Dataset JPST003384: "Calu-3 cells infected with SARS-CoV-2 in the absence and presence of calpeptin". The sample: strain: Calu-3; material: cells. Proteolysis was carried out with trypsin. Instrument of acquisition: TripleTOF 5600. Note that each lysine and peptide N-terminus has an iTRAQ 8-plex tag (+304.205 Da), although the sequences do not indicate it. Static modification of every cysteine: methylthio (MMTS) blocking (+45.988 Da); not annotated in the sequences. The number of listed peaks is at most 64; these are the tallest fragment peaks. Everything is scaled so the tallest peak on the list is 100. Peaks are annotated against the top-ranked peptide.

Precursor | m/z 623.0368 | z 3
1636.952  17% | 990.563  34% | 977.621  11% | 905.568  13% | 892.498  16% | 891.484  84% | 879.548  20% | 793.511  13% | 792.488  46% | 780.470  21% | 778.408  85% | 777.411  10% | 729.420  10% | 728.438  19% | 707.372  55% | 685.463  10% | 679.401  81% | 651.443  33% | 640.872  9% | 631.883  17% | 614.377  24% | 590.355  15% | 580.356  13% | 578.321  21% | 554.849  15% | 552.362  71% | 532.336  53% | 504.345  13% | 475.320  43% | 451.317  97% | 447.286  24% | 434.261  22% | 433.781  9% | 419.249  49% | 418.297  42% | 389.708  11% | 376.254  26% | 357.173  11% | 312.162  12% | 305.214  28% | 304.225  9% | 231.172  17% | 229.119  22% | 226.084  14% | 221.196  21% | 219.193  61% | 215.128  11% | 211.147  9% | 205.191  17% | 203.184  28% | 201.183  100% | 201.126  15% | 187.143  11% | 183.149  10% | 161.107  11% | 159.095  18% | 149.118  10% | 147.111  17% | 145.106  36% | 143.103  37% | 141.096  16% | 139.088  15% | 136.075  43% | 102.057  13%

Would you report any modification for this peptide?
No modification to report.

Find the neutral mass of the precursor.
1866.089 Da; that is (m/z − 1.00728) times 3.

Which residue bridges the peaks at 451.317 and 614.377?
The separation is 163.060, consistent with tyrosine (Y) at residue mass 163.063.

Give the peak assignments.
y1: 451.317
y2: 614.377
y4: 891.484
b1: 419.249
b2: 532.336
b3: 679.401
b4: 792.488
b5: 905.568
a2: 504.345
immonium Y: 136.075
whole tag: 305.214

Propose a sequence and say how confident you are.
* NLFILAYNYK (prob. 0.99)

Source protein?
Fatty acid CoA ligase Acsl3 (ACSL3, O95573), residues 407 to 416.

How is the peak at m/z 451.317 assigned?
You are looking at y1 at m/z 451.317, which corresponds to the last residue (K), charge 1+.

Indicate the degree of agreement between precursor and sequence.
We calculate m/z 623.0361, so the error is +1.1 ppm.